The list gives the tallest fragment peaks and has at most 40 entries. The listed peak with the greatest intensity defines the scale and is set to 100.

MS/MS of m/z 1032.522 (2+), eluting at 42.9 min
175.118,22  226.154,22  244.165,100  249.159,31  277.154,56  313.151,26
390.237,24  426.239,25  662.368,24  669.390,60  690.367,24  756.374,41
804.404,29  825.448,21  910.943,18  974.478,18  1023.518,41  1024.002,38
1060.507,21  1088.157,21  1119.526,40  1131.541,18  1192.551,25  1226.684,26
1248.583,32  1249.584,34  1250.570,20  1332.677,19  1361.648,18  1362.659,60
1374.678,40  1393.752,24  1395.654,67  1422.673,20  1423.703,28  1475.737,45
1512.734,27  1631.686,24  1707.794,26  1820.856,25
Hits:
1. IYLYHNSLDEFPTNLPK (confidence 99%)
Modified residues: none; Explained intensity: 53%; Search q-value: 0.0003; Protein: Leucine-rich repeat transmembrane protein FLRT3 (FLRT3, Q9NZU0); Location: 88-104; Species: Homo sapiens
Assignments: y2-H2O = 226.154, y2 = 244.165, a2 = 249.159, b2 = 277.154, PTN internal = 313.151, b3 = 390.237, y6 = 669.390, y13++ = 756.374, b6 = 804.404, b15++ = 910.943, parent-H2O++ = 1023.518, parent-NH3++ = 1024.002, b10 = 1248.583, b10 isotope = 1249.584, y12 = 1374.678, b11 = 1395.654, b14 = 1707.794

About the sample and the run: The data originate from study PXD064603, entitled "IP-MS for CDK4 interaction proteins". organism=Homo sapiens. Sample details: strain: HEK-293T; material: cells; genotype: Flag-CDK4 overexpression; treatment: anti-Flag immunoprecipitation; time: 48 h after transfection; extract: Flag M2-agarose pull-down, SDS-PAGE. Enzymatic digestion was performed using trypsin. Mass spectrometer: Orbitrap Fusion Lumos. Fragmentation method: HCD.